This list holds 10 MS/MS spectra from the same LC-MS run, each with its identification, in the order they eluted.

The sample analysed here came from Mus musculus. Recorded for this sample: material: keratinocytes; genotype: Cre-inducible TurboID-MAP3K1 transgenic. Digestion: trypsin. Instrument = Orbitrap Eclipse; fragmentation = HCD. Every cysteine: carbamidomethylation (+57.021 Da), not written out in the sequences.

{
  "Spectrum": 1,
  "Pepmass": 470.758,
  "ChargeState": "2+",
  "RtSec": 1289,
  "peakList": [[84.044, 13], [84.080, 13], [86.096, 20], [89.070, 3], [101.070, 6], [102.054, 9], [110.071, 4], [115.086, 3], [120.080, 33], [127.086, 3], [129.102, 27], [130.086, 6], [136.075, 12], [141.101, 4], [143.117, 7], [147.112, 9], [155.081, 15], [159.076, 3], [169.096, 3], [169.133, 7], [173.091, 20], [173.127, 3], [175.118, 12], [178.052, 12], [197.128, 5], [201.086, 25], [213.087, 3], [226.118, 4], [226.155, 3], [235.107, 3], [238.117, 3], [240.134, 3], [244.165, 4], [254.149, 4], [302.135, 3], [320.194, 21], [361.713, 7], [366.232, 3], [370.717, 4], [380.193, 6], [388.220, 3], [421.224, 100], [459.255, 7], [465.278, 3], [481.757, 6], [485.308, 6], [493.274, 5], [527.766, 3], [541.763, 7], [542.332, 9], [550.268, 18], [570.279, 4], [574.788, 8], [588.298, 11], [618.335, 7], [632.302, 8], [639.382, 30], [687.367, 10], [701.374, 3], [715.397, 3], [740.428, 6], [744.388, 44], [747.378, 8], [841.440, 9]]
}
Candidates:
1. VPGVEASGPK	99%
Chemical formula: C41H69N11O14
Monoisotopic mass: 939.5025 Da
Protein: AHNAK nucleoprotein (Ahnak, E9Q616)
Order not shown by the fragments: S7-G8
Assigned peaks: 421.224: y9^2; 744.388: y8; 129.102: y1-H2O; 84.044: immonium E-H2O; 84.080: immonium K-NH3; 588.298: y6; 687.367: y7; 102.054: immonium E; 147.112: y1; 841.440: y9; 459.255: y5; 169.133: a2; 130.086: y1-NH3; 197.128: b2; 244.165: y2; 254.149: b3; 226.155: a3; 388.220: y4

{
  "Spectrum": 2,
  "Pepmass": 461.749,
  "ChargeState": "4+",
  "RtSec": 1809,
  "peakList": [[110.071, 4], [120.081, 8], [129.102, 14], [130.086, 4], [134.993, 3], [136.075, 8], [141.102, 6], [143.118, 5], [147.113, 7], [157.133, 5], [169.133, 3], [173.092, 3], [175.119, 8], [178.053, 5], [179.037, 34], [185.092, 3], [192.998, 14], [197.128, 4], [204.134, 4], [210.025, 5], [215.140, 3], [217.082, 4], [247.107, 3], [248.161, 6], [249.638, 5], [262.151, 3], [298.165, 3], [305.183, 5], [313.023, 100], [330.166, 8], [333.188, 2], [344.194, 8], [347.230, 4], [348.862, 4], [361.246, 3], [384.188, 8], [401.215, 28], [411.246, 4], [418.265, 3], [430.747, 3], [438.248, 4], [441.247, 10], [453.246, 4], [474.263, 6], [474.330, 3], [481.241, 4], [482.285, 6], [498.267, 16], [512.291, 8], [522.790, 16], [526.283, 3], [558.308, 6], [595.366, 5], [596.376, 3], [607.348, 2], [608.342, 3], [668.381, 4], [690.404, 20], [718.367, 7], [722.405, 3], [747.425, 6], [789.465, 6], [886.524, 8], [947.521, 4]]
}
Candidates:
1. SSGLSTPVAPSAGHLAHVR	90%
Chemical formula: C79H130N26O25
Monoisotopic mass: 1842.9700 Da
Protein: KN motif and ankyrin repeat domain-containing protein 2 (Kank2, Q8BX02)
Order not shown by the fragments: S1-V8, A12-H14, H17-V18
Assigned peaks: 522.790: y10^2; 175.119: y1; 558.308: y11^2; 482.285: y4; 474.263: y9^2; 595.366: y5; 348.862: y10^3; 947.521: y9; 110.071: immonium H; 411.246: y3; 430.747: y8^2

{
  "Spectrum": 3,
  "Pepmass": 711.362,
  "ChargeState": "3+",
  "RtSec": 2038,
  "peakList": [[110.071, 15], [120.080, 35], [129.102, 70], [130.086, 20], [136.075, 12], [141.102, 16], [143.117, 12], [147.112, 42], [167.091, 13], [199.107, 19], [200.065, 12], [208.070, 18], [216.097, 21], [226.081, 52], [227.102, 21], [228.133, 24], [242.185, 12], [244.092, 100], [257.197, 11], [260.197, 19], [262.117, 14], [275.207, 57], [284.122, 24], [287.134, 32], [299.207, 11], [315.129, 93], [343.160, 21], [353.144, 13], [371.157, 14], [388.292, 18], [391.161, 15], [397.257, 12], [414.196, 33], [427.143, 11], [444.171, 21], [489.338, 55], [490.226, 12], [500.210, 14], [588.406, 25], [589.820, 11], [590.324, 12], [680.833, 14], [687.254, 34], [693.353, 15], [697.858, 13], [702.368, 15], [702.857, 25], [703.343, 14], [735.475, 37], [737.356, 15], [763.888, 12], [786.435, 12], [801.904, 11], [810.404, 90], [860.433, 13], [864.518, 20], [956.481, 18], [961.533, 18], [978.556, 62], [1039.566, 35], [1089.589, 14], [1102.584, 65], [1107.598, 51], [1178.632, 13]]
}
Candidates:
1. ADVGAVPEGSFPSTYKEHLK	85%
Chemical formula: C96H146N24O31
Monoisotopic mass: 2131.0586 Da
Protein: Protein Shroom2 (Shroom2, A2ALU4)
Order not shown by the fragments: A1-G4, P7-F11, P12-E17
Assigned peaks: 810.404: y14^2; 129.102: y1-H2O; 1102.584: y9; 147.112: y1; 120.080: immonium F; 414.196: b5; 284.122: PEG internal; 228.133: VGA internal; 343.160: b4; 130.086: y1-NH3; 260.197: y2; 110.071: immonium H; 371.157: PEGS internal; 136.075: immonium Y; 242.185: y2-H2O; 397.257: y3

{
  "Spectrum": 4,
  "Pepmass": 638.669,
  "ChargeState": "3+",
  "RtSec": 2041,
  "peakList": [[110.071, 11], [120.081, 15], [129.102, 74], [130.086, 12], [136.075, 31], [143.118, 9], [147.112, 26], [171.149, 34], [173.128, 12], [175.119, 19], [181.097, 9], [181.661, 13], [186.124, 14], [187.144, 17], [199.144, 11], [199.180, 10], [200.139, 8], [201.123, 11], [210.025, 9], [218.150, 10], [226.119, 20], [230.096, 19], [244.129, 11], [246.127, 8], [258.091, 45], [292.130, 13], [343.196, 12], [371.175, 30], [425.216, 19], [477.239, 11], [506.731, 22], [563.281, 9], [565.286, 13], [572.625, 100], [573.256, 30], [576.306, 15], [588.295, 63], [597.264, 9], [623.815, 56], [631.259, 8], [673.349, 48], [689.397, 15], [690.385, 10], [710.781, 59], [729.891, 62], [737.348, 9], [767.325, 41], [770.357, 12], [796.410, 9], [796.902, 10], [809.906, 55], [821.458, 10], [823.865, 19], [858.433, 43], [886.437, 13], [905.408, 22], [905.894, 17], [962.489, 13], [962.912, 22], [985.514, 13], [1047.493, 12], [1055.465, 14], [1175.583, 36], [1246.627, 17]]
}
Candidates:
1. VVPCLVAPVAGRECSTAK	90%
Chemical formula: C81H140N24O25S2
Monoisotopic mass: 1912.9863 Da
Protein: Filamin-B (Flnb, Q80X90)
Order not shown by the fragments: P8-T16
Assigned peaks: 572.625: y16^3; 129.102: y1-H2O; 588.295: y11^2; 729.891: y14^2; 623.815: y12^2; 809.906: y15^2; 673.349: y13^2; 858.433: y16^2; 1175.583: y11; 171.149: a2; 371.175: PCL internal; 147.112: y1; 1246.627: y12; 130.086: y1-NH3; 201.123: y2-NH3; 199.144: b2; 218.150: y2; 200.139: y2-H2O

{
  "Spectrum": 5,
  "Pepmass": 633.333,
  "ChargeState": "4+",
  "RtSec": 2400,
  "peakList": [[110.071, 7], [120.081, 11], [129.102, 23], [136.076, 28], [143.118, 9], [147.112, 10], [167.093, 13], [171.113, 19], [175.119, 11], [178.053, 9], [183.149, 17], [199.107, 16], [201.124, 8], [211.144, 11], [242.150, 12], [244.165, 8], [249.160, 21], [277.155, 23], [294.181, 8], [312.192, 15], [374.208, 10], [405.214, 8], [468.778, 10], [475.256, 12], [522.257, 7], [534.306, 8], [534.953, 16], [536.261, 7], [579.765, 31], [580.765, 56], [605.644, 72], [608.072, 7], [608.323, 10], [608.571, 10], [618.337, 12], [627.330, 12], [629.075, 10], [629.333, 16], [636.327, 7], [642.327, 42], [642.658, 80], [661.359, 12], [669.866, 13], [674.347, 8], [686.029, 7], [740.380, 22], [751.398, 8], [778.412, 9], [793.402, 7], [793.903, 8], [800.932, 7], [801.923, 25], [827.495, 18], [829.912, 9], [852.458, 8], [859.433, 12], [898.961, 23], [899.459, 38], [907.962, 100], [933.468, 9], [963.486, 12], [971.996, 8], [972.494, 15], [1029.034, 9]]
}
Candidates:
1. TPIYLQPDTYSSLDRAPSPRPR	99%
Chemical formula: C112H176N32O35
Monoisotopic mass: 2529.2976 Da
Protein: RelA-associated inhibitor (Ppp1r13l, Q5I1X5)
Order not shown by the fragments: S11-D14, R15-P21
Assigned peaks: 907.962: y16^2; 605.644: y16^3; 899.459: y16-H2O^2 isotope; 136.076: immonium Y; 801.923: y14^2; 898.961: y16-H2O^2; 277.155: IY internal; 740.380: y19^3; 249.160: IY-CO internal; 171.113: a2; 183.149: PI-CO internal; 534.953: y14^3; 199.107: b2; 312.192: b3; 972.494: y17^2 isotope; 669.866: y12^2; 859.433: y15^2; 963.486: y17-NH3^2; 661.359: y12-NH3^2; 242.150: LQ internal; 475.256: b4; 175.119: y1; 211.144: PI internal; 468.778: y8^2; 608.323: y21^4 isotope; 608.571: y21^4 2nd isotope; 629.075: precursor-NH3^4; 374.208: PIY internal; 405.214: YLQ internal; 751.398: y13^2; 971.996: y17^2; 793.903: y14-NH3^2 isotope; 201.124: SL internal; 294.181: b3-H2O; 608.072: y21^4; 686.029: y18^3; 793.402: y14-NH3^2

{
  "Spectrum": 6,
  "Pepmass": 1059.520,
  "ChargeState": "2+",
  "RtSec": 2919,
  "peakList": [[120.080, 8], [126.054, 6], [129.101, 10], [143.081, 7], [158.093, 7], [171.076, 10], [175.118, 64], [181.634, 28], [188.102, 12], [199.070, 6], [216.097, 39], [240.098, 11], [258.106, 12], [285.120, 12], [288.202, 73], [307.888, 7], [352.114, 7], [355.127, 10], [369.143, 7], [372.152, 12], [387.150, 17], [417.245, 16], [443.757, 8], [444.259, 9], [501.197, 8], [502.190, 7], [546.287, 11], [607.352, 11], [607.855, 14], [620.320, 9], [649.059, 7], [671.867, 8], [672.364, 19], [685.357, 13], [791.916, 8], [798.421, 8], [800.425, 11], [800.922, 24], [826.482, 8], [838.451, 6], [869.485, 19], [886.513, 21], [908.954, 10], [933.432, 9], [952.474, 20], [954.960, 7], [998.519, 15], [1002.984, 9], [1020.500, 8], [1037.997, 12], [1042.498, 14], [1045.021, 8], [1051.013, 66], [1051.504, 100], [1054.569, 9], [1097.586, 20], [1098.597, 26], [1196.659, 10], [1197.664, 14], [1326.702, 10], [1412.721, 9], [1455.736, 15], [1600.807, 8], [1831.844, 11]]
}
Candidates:
1. NTSSEQEEVVEALREEIR	99%
Chemical formula: C86H144N26O36
Monoisotopic mass: 2117.0237 Da
Protein: Mitogen-activated protein kinase kinase kinase 1 (Map3k1, P53349)
Order not shown by the fragments: N1-T2, S3-E5, Q6-E7, V9-E11, A12-R14
Assigned peaks: 288.202: y2; 1051.013: precursor-NH3^2; 175.118: y1; 216.097: b2; 1098.597: y9-NH3 isotope; 886.513: y7; 1097.586: y9-NH3; 869.485: y7-NH3; 387.150: EQE internal; 417.245: y3; 998.519: y8-NH3; 1197.664: y10-NH3 isotope; 607.855: y10^2 isotope; 685.357: y5-NH3; 285.120: b3-H2O; 372.152: b4-H2O; 188.102: a2; 258.106: EQ internal; 607.352: y10^2; 800.425: y13^2; 240.098: EQ-H2O internal; 546.287: y4; 1196.659: y10-NH3; 791.916: y13-NH3^2; 671.867: y11^2; 501.197: b5-H2O; 158.093: y1-NH3; 199.070: b2-NH3

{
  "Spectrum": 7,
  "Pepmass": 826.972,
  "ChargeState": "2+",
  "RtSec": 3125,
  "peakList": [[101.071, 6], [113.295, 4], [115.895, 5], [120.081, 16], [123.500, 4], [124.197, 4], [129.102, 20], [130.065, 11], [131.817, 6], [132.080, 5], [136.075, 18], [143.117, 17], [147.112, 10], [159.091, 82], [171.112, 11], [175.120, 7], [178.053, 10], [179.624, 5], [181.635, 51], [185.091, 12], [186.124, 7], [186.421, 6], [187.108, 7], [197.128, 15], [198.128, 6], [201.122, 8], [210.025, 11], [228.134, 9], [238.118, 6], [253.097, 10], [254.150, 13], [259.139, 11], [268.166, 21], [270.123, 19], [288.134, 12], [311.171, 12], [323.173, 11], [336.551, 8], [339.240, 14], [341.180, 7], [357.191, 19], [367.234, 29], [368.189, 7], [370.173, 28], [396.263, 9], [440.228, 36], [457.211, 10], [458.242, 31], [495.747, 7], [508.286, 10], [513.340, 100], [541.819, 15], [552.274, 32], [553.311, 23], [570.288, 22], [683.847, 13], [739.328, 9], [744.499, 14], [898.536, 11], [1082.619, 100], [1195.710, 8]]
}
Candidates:
1. GLWTLPSGQSIPVAVK	90%
Chemical formula: C77H125N19O21
Monoisotopic mass: 1651.9297 Da
Protein: Non-receptor tyrosine-protein kinase TNK1 (Tnk1, Q99ML2)
Order not shown by the fragments: G1-L2, P6-S7, G8-I11, P12-V15
Assigned peaks: 513.340: y5; 1082.619: y11; 159.091: immonium W; 440.228: b4-H2O; 458.242: b4; 367.234: PVAV internal; 370.173: PSGQ internal; 553.311: b5-H2O; 570.288: PSGQSI internal; 268.166: PVA internal; 129.102: y1-H2O; 270.123: WT-H2O internal; 357.191: b3; 143.117: a2; 541.819: y11^2; 197.128: PV internal; 288.134: WT internal; 185.091: PS internal; 171.112: b2; 898.536: y9; 147.112: y1; 1195.710: y12; 201.122: SI internal; 101.071: immonium Q

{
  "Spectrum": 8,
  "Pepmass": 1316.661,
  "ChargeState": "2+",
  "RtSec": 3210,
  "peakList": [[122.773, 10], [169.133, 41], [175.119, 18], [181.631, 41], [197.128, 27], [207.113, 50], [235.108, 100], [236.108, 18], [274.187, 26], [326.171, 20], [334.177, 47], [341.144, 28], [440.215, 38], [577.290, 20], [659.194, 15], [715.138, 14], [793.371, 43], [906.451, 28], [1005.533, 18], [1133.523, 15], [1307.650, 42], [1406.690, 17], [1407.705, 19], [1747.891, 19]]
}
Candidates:
1. SFVLPVENPQDVSSQVISESSEVR	90%
Chemical formula: C113H182N30O42
Monoisotopic mass: 2631.3028 Da
Protein: Crystallin beta-gamma domain containing 1 (Crybg1, A0A0G2JG52)
Order not shown by the fragments: S1-F2, L4-D11, S13-Q15, S18-E19, S20-E22
Assigned peaks: 235.108: b2; 207.113: a2; 334.177: b3; 793.371: y7; 1307.650: y12; 169.133: PV-CO internal; 440.215: PVEN internal; 906.451: y8; 341.144: ENP internal; 197.128: PV internal; 274.187: y2; 326.171: PVE internal; 577.290: y5; 1407.705: y13 isotope; 175.119: y1; 1005.533: y9; 1406.690: y13

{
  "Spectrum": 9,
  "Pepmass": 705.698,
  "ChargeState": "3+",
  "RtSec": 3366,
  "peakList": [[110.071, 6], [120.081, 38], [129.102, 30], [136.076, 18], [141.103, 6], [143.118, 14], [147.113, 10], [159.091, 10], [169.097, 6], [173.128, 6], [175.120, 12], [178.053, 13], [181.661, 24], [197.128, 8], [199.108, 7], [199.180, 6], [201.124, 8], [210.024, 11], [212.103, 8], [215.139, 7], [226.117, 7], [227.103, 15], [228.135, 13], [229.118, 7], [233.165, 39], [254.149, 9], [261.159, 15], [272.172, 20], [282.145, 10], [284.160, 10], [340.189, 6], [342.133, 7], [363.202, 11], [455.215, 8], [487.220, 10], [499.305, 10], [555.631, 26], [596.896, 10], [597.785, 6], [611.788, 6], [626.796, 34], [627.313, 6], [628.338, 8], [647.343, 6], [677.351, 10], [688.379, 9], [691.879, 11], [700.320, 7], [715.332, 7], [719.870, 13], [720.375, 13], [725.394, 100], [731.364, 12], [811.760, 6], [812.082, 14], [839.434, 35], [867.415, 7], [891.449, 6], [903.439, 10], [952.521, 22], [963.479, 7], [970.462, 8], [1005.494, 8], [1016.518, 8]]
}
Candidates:
1. LFSTLDPELM(+15.99)LNPENLPR	99%
Chemical formula: C94H151N23O30S
Monoisotopic mass: 2114.0718 Da
Protein: Golgin subfamily A member 3 (Golga3, P55937)
Order not shown by the fragments: L1-F2, S3-D6, P7-E8, N15-L16
Assigned peaks: 725.394: y6; 233.165: a2; 120.081: immonium F; 839.434: y7; 952.521: y8; 272.172: y2; 261.159: b2; 227.103: PE internal; 720.375: y12^2 isotope; 719.870: y12^2; 228.135: LN internal; 175.120: y1; 363.202: y6^2; 677.351: b6; 903.439: b8; 499.305: y4; 487.220: PELM(+15.99) internal; 212.103: NP internal; 1016.518: b9; 197.128: TL-H2O internal; 628.338: y5; 201.124: LD-CO internal; 455.215: LDPE internal; 199.108: PE-CO internal; 215.139: TL internal; 229.118: LD internal; 340.189: PEL internal

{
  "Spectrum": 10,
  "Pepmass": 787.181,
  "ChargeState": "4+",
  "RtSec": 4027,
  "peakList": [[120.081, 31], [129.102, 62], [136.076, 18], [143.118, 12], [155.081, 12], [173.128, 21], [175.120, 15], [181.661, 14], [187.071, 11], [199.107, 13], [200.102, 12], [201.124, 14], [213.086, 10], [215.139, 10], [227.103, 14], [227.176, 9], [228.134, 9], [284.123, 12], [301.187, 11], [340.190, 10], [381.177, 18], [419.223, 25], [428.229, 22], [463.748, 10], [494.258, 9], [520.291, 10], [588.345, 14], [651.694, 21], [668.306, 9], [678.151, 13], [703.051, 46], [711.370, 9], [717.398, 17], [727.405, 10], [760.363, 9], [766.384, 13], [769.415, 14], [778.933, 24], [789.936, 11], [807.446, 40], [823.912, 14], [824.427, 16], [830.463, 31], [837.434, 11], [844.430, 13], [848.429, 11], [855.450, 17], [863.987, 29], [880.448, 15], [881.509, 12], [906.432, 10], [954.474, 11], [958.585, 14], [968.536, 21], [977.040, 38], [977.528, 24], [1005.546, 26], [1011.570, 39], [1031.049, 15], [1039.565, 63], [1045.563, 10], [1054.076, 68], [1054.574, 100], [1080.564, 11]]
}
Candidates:
1. VRLPCQTLAPGPELGPSTAELKLEALTQR	90%
Chemical formula: C137H233N39O43S
Monoisotopic mass: 3144.6965 Da
Protein: LIM domain-containing protein 1 (Limd1, Q9QXD8)
Order not shown by the fragments: V1-T7, P12-E13, P16-K22, A25-Q28
Assigned peaks: 1054.574: y20^2 isotope; 1054.076: y20^2; 1039.565: b9; 703.051: y20^3; 807.446: y15^2; 1011.570: a9; 977.040: y18^2; 120.081: b2-NH3^2; 830.463: y7; 863.987: y16^2; 1005.546: y19^2; 419.223: b7-H2O^2; 778.933: y14^2; 428.229: b7^2; 651.694: y18^3; 968.536: b8; 381.177: PGPE internal; 855.450: b7; 717.398: y6; 175.120: y1; 588.345: y5; 227.103: PE internal; 199.107: PE-CO internal; 155.081: PG internal; 284.123: GPE internal; 837.434: b7-H2O; 1045.563: y20-NH3^2; 520.291: b9^2; 215.139: TL internal; 494.258: PGPEL internal